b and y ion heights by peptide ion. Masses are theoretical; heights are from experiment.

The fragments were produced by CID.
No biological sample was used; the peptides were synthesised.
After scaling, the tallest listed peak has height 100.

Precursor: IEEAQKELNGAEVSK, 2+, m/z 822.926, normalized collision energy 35
234.145 5 y2
243.134 7 b2
333.213 16 y3
372.177 13 b3
409.224 1 y8(2+)
414.709 1 b7(2+)
443.214 13 b4
462.256 15 y4
471.251 3 b8(2+)
528.272 2 b9(2+)
533.293 7 y5
537.793 5 y10(2+)
556.783 2 b10(2+)
571.272 19 b5
590.314 39 y6
592.301 6 b11(2+)
601.822 2 y11(2+)
637.341 33 y12(2+)
699.367 12 b6
701.862 100 y13(2+)
704.357 43 y7
706.357 5 b13(2+)
749.873 5 b14(2+)
766.384 26 y14(2+)
817.441 14 y8
828.410 11 b7
941.494 27 b8
946.484 93 y9
1055.537 18 b9
1074.579 69 y10
1112.558 3 b10
1183.595 9 b11
1202.638 19 y11
1273.675 14 y12
1312.638 16 b12
1402.717 8 y13
1411.706 18 b13
1498.738 6 b14
1531.760 1 y14

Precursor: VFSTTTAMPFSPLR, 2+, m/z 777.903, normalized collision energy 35
247.144 1 b2
288.203 1 y2
334.176 2 b3
385.256 8 y3
424.228 1 y7(2+)
435.224 1 b4
472.288 6 y4
510.271 1 y9(2+)
536.271 3 b5
611.318 3 y11(2+)
619.356 6 y5
637.319 5 b6
708.356 10 b7
716.409 100 y6
728.369 5 y13(2+)
839.397 18 b8
847.449 41 y7
918.487 18 y8
936.450 2 b9
1019.534 15 y9
1083.518 3 b10
1120.582 8 y10
1170.550 5 b11
1221.630 3 y11
1267.603 1 b12
1308.662 5 y12
1380.687 3 b13

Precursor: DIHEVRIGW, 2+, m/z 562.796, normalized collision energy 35
205.097 68 y1
229.118 4 b2
248.114 1 b4(2+)
262.119 19 y2
266.156 5 y4(2+)
366.177 4 b3
375.203 5 y3
380.211 2 y6(2+)
432.240 14 b7(2+)
448.741 19 y7(2+)
460.751 47 b8(2+)
495.220 9 b4
505.283 13 y8(2+)
531.304 46 y4
594.288 3 b5
750.389 4 b6
759.415 3 y6
863.473 12 b7
896.474 4 y7
920.495 100 b8

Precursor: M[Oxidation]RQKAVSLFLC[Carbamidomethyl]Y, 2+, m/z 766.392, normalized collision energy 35
304.144 6 b2
342.112 82 y2
409.221 2 b7(2+)
432.202 9 b3
455.196 28 y3
465.763 15 b8(2+)
539.297 15 b9(2+)
560.297 24 b4
595.839 22 b10(2+)
602.264 33 y4
631.334 29 b5
675.855 44 b11(2+)
692.874 3 y11(2+)
715.348 9 y5
730.403 100 b6
802.380 17 y6
817.435 12 b7
901.449 7 y7
930.519 63 b8
972.486 5 y8
1077.587 61 b9
1100.581 4 y9
1190.671 65 b10
1228.639 3 y10
1350.702 1 b11